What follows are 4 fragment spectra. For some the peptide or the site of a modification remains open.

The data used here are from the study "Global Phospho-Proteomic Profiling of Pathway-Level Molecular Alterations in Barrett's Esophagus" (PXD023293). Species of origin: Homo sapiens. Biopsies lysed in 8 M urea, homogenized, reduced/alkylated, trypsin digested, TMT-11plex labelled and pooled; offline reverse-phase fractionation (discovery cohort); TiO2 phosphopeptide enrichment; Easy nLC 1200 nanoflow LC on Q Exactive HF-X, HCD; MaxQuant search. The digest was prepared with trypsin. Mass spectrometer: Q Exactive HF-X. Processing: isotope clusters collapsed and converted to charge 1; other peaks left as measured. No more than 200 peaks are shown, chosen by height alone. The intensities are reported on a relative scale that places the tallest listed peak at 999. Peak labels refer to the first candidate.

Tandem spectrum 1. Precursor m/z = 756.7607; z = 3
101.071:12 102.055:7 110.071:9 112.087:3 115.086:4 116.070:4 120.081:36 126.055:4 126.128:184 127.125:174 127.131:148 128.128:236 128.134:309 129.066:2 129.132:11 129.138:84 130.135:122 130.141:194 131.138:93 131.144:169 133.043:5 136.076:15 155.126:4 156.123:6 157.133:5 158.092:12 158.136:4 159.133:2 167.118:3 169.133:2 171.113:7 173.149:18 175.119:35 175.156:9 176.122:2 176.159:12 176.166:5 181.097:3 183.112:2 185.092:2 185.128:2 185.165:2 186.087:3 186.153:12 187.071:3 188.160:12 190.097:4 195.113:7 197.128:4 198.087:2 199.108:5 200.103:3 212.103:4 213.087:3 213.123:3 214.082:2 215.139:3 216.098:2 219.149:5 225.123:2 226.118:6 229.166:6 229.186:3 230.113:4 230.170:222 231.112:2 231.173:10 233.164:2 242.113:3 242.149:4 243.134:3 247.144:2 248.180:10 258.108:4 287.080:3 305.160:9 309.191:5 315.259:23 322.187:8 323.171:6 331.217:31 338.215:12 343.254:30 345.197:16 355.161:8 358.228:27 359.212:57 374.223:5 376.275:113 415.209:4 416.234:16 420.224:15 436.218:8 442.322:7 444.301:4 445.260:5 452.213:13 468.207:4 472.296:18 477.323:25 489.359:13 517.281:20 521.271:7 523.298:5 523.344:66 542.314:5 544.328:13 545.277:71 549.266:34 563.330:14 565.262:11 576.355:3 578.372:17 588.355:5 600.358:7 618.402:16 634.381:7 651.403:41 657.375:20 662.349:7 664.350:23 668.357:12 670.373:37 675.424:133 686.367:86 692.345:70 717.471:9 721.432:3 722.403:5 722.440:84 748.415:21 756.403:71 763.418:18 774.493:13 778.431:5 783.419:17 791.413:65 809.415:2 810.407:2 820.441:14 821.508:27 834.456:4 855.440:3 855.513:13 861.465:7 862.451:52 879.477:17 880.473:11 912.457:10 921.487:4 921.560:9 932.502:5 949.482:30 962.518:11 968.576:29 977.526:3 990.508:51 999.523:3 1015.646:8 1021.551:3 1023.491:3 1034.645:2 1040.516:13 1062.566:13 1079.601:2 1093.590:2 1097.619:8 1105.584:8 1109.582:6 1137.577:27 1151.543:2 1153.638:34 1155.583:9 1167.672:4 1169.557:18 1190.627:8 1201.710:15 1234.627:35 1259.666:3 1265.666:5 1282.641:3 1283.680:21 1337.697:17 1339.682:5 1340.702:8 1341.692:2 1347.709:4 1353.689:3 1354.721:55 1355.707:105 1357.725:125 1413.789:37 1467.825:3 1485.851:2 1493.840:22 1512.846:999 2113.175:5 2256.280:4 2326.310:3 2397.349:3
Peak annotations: 376.275 = y1 +K(tmt), 477.323 = y2 +T, 578.372 = y3 +T, 675.424 = y4 +P, 338.215 = y4 2+, 774.493 = y5 +V, 921.560 = y6 +F, 1034.645 = y7 +I, 1485.851 = y11, 358.228 = b1 +(tmt)-Q, 686.367 = b4 +P(ox)SQ, 783.419 = b5 +P, 977.526 = b7 +PP, 1105.584 = b8 +Q, 1234.627 = b9 +E, 1347.709 = b10 +I, 668.357 = b4-H2O, 101.071 = immonium Q, 102.055 = immonium E, 120.081 = immonium F, 230.170 = whole tag, 126.128 = reporter, 127.125 = reporter, 127.131 = reporter, 128.128 = reporter, 128.134 = reporter, 129.132 = reporter, 129.138 = reporter, 130.135 = reporter, 130.141 = reporter, 131.138 = reporter, 131.144 = reporter, 231.173 = whole tag M+1
First choice: (tmt)-QP(ox)SQPPPQEIFVPTTK(tmt) (35%) or something unlisted (65%)

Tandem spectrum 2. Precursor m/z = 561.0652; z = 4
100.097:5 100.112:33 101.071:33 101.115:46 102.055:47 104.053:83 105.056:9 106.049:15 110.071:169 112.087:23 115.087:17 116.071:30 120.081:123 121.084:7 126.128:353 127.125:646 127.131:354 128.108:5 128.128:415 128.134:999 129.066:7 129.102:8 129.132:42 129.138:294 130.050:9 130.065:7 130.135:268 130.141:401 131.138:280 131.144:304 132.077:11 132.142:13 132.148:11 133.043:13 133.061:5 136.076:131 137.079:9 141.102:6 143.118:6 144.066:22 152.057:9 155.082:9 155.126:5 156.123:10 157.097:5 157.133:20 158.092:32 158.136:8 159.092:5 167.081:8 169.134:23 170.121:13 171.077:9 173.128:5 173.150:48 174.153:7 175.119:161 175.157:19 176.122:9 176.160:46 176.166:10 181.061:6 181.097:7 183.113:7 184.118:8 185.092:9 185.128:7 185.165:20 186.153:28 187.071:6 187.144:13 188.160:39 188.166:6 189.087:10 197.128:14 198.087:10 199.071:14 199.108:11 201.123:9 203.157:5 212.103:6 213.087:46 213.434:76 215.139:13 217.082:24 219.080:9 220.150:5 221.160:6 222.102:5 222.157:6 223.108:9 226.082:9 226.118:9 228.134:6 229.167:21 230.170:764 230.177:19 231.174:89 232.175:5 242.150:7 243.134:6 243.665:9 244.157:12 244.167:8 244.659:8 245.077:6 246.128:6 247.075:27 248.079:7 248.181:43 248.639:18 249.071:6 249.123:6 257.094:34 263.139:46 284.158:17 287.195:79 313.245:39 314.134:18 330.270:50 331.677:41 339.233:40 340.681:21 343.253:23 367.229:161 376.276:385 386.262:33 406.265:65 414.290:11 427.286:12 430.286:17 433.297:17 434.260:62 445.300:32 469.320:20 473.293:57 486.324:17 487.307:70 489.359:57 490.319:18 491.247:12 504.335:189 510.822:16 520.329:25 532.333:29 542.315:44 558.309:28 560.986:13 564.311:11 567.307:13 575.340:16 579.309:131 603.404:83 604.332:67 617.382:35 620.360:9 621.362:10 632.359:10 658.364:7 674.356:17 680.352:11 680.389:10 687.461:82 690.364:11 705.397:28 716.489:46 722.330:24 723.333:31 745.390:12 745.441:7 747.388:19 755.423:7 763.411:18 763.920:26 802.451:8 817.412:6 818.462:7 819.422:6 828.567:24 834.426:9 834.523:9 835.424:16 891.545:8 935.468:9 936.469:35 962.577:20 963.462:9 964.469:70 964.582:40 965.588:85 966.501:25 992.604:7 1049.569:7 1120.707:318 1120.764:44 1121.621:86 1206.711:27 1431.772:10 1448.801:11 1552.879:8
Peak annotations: 175.119 = y1 +R, 510.822 = y6 2+, 575.340 = y7 2+ +E, 1206.711 = y8 +G, 1448.801 = y10 +NQ, 367.229 = b1 +(tmt)-H, 184.118 = b1 2+, 579.309 = b3 +PD, 680.352 = b4 +T, 340.681 = b4 2+, 158.092 = y1-NH3, 1431.772 = y10-NH3, 331.677 = b4-H2O 2+, 339.233 = a1, 101.071 = immonium Q, 102.055 = immonium E, 110.071 = immonium H, 112.087 = immonium R-NH3, 120.081 = immonium F, 230.170 = whole tag, 126.128 = reporter, 127.125 = reporter, 127.131 = reporter, 128.128 = reporter, 128.134 = reporter, 129.132 = reporter, 129.138 = reporter, 130.135 = reporter, 130.141 = reporter, 131.138 = reporter, 131.144 = reporter, 121.084 = immonium F M+1, 132.142 = reporter M+1, 132.148 = reporter M+1, 176.122 = y1 M+1, 231.174 = whole tag M+1, 232.175 = whole tag M+2
First choice: (tmt)-HPDTLNQGEFK(tmt)ELVR (85%) or something unlisted (15%)
Elemental formula: C94[13C]8H163N25[15N]2O29 | Precursor mass error: -0.1 ppm | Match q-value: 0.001

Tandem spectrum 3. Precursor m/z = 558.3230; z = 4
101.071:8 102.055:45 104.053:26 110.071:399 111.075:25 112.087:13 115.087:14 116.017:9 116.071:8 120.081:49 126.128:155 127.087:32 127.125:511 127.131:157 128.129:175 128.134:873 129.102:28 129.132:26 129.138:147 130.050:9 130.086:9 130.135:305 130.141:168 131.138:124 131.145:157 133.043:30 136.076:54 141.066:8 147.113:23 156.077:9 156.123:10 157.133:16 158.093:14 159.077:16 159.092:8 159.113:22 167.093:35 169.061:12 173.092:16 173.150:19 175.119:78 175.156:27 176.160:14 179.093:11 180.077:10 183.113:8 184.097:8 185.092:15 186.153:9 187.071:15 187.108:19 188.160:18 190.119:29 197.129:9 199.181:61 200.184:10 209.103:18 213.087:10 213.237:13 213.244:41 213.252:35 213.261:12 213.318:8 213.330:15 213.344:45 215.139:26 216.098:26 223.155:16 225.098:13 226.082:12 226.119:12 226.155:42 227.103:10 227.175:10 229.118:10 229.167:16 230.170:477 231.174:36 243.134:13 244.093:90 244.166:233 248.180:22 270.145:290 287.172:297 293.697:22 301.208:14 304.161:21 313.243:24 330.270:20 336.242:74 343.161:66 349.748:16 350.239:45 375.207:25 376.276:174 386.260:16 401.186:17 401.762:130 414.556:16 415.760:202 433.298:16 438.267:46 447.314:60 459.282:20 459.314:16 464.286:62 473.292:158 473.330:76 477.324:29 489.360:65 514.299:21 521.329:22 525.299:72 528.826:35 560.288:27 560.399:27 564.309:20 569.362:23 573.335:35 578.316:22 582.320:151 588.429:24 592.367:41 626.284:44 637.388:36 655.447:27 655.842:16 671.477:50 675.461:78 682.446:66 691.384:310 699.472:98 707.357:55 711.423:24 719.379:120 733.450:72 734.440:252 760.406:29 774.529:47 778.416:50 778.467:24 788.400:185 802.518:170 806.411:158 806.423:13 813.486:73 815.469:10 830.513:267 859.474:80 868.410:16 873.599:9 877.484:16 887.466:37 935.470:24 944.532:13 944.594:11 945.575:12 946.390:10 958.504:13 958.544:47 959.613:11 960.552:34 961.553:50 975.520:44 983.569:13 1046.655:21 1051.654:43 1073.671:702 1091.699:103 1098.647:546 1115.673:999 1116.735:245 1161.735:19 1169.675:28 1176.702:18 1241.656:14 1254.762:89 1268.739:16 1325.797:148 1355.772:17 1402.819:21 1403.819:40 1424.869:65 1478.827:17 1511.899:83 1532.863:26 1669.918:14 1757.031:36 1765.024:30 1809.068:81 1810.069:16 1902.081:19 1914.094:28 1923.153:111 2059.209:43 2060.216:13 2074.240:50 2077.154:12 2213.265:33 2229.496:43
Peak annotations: 376.276 = y1 +K(tmt), 637.388 = y4 +GGF, 734.440 = y5 +P, 1091.699 = y6 +K(tmt), 1254.762 = y7 +Y, 1325.797 = y8 +A, 1424.869 = y9 +V, 1511.899 = y10 +S, 438.267 = b2 +(tmt)-HA, 525.299 = b3 +S, 582.320 = b4 +G, 719.379 = b5 +H, 806.411 = b6 +S, 564.309 = b4-H2O, 788.400 = b6-H2O, 887.466 = b7-H2O, 958.504 = b8-H2O, 1478.827 = b10-H2O, 691.384 = a5, 778.416 = a6, 216.098 = int ASG, 569.362 = int K(tmt)PGG, 592.367 = int AYK(tmt), 110.071 = immonium H, 120.081 = immonium F, 136.076 = immonium Y, 230.170 = whole tag, 126.128 = reporter, 127.125 = reporter, 127.131 = reporter, 128.129 = reporter, 128.134 = reporter, 129.132 = reporter, 129.138 = reporter, 130.135 = reporter, 130.141 = reporter, 131.138 = reporter, 131.145 = reporter, 111.075 = immonium H M+1, 231.174 = whole tag M+1
First choice: (tmt)-HASGHSVAYK(tmt)PGGFK(tmt) (99%)
Elemental formula: C94[13C]12H163N24[15N]3O25 | Precursor mass error: +0.1 ppm | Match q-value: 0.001

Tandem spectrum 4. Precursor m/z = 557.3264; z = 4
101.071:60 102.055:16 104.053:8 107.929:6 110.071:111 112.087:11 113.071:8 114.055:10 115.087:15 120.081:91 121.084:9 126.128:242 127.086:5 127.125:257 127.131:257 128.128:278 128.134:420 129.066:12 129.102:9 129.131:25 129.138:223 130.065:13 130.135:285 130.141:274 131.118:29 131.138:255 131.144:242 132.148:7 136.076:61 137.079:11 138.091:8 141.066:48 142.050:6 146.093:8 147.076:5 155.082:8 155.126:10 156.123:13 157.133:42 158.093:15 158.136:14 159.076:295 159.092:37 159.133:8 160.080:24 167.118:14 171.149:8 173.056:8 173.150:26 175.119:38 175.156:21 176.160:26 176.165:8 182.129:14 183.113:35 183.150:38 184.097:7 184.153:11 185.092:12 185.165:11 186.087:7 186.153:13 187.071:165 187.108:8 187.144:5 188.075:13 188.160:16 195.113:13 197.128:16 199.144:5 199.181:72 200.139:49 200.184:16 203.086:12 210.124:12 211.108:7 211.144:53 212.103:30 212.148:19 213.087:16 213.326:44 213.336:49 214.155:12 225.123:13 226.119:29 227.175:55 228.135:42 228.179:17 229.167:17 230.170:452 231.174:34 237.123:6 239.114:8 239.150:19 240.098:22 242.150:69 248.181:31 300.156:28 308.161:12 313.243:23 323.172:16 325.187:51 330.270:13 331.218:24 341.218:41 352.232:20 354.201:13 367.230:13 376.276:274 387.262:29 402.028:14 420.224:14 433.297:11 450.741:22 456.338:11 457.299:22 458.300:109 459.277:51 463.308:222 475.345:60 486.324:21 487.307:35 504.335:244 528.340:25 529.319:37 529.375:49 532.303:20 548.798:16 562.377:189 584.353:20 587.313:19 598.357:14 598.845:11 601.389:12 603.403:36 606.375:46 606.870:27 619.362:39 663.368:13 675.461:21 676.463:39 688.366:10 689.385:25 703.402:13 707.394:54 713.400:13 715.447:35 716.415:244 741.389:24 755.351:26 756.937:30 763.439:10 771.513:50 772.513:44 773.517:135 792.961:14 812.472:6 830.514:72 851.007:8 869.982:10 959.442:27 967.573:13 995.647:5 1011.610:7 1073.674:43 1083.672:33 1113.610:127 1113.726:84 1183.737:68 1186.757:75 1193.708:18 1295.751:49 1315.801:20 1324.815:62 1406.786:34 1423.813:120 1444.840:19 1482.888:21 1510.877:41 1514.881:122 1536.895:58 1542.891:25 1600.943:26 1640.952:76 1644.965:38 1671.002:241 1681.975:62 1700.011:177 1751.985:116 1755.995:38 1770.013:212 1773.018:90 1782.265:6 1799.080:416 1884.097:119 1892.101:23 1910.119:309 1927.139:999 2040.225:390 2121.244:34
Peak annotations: 376.276 = y1 +K(tmt), 504.335 = y2 +Q, 619.362 = y3 +D, 716.415 = y4 +P, 1073.674 = y5 +K(tmt), 1186.757 = y6 +L, 1315.801 = y7 +E, 1444.840 = y8 +E, 1600.943 = y9 +R, 1700.011 = y10 +V, 1799.080 = y11 +V, 1927.139 = y12 +Q, 2040.225 = y13 +I, 187.071 = b2 +DA, 300.156 = b3 +I, 1510.877 = b11, 486.324 = y2-H2O, 487.307 = y2-NH3, 528.340 = y5-H2O 2+, 1910.119 = y12-NH3, 1011.610 = y13-H2O 2+, 159.076 = a2, 1482.888 = a11, 171.149 = int VV-CO, 185.092 = int PD-CO, 199.144 = int VV, 200.139 = int QV-CO, 213.087 = int PD, 214.155 = int IQ-CO, 228.135 = int QV, 242.150 = int IQ, 341.218 = int IQV, 101.071 = immonium Q, 102.055 = immonium E, 112.087 = immonium R-NH3, 230.170 = whole tag, 126.128 = reporter, 127.125 = reporter, 127.131 = reporter, 128.128 = reporter, 128.134 = reporter, 129.131 = reporter, 129.138 = reporter, 130.135 = reporter, 130.141 = reporter, 131.138 = reporter, 131.144 = reporter, 132.148 = reporter M+1, 160.080 = a2 M+1, 188.075 = b2 M+1, 231.174 = whole tag M+1
First choice: DAIQVVREELK(tmt)PDQK(tmt) (99%)
Elemental formula: C92[13C]8H170N24[15N]2O30 | Precursor mass error: -0.9 ppm | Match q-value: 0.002